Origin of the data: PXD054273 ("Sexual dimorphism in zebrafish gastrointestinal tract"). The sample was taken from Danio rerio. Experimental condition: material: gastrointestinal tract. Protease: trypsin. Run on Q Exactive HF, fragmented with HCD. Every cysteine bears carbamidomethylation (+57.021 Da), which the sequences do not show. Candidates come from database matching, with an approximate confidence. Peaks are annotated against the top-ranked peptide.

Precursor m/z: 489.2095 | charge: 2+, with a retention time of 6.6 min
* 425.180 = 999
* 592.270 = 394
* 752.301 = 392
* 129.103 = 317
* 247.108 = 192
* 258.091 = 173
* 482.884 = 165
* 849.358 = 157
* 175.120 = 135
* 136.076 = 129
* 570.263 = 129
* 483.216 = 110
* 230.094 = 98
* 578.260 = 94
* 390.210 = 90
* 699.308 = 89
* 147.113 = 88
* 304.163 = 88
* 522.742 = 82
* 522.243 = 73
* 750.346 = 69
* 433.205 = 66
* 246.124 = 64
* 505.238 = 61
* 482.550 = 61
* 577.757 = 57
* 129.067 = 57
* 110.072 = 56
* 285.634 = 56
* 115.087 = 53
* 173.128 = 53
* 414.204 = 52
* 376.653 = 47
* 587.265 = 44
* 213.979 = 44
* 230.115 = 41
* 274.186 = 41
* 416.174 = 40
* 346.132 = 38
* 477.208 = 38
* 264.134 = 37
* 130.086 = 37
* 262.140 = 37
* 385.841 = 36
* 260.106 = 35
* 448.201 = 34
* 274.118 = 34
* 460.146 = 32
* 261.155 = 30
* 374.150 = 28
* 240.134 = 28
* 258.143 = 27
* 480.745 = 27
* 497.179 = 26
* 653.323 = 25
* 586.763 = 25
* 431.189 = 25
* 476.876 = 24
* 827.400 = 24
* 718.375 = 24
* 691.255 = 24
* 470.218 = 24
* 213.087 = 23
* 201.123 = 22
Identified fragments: 129.067 is b2+, 175.120 is y1+, 258.091 is int PC, 376.653 is y7++, 390.210 is y4+, 416.174 is y8-H2O++, 425.180 is y8++, 505.238 is y5+, 592.270 is y6+, 752.301 is y7+, 849.358 is y8+
Rank 1: GAPCSDASGR
Reliability: 99%
Modified residues: only the fixed ones
Matched intensity: 45%
Bonds covered: 6 of 9
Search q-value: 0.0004
Species: Danio rerio
Measured neutral mass: 976.404 Da
Order not fixed by the main ion series: G1-A2, A7-G9
Likely also present: QYESEKEHEER/3 at m/z 488.55, with 304.163 is y2+, 433.205 is y3+, 570.263 is y4+, 699.308 is y5+, 827.400 is y6+